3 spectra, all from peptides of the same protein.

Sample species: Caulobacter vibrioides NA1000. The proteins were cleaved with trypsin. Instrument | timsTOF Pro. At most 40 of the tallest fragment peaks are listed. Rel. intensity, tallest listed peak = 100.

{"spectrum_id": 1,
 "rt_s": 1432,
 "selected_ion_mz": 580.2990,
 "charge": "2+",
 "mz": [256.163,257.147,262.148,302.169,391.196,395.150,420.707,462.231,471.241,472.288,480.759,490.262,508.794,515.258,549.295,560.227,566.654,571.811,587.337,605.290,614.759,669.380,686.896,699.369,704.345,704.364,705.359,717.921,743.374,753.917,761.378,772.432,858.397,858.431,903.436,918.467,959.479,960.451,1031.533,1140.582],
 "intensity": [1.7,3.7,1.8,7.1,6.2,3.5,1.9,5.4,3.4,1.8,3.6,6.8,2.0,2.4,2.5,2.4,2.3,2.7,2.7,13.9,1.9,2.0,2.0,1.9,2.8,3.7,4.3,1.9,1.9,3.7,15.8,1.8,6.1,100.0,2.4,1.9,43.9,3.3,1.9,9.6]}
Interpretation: SITPGVDVESR
Certainty: 0.99
Assignments: 262.148 is y2; 391.196 is y3; 490.262 is y4; 605.290 is y5; 704.364 is y6; 761.378 is y7; 858.431 is y8; 959.479 is y9; 302.169 is b3; 743.374 is y7-18; 420.707 is y8-18^2+; 471.241 is y9-18^2+

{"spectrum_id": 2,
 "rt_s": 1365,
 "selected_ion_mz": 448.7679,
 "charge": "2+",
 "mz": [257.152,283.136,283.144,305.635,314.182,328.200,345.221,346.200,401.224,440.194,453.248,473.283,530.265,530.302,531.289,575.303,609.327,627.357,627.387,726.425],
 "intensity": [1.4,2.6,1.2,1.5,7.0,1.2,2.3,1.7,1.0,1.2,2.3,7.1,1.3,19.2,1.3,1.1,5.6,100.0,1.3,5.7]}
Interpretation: GLVPGQAVR
Certainty: 0.99
Assignments: 345.221 is y3; 473.283 is y4; 530.302 is y5; 627.357 is y6; 314.182 is y6^2+; 726.425 is y7; 328.200 is y3-17; 453.248 is internal PGQAV

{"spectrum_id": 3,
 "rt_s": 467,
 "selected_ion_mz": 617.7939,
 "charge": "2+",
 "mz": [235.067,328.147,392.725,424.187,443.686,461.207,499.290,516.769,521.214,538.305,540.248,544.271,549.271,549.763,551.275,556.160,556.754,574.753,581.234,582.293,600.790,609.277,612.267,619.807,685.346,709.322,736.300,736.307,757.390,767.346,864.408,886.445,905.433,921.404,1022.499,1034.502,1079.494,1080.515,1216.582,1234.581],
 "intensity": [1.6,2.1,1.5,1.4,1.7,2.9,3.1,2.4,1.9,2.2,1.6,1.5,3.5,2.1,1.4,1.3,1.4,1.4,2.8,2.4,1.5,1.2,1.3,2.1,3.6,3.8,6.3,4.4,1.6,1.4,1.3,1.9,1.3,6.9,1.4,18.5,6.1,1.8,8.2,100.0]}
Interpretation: AELGKGEAEHGH
Certainty: 0.99
Assignments: 736.300 is y7; 864.408 is y8; 921.404 is y9; 461.207 is y9^2+; 1034.502 is y10; 499.290 is b5; 685.346 is b7; 1022.499 is b10; 1079.494 is b11; 424.187 is y8-17^2+; 538.305 is b6-18; 609.277 is precursor-17^2+; 1234.581 is precursor

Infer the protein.
Nickel-cobalt-cadmium resistance protein NccB (CCNA_02807, A0A0H3CAR8).

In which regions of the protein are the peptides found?
SITPGVDVESR (293-303), GLVPGQAVR (317-325), AELGKGEAEHGH (400-411).

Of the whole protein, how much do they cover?
Sequence coverage: 32/411 residues, 8%.